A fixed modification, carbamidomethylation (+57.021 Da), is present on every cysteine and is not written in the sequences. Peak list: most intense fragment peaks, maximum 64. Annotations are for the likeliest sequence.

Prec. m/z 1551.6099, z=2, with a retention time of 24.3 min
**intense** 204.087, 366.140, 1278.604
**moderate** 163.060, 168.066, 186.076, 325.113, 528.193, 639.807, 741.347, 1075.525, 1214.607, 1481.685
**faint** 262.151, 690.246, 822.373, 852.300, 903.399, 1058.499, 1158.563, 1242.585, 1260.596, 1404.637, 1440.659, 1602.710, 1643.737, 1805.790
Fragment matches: nothing assigned
Proposed sequence: unidentified

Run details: Species of origin: Arabidopsis thaliana. The sample: material: seedlings, MIK2-HA gel band; genotype: 35S::MIK2-HA overexpression; time: 2 weeks; medium: 1/2 MS plates; extract: anti-HA immunoprecipitation, in-gel trypsin digest. Cleavage enzyme: trypsin. Tandem mass spectra were obtained on Orbitrap Fusion Lumos by means of HCD fragmentation.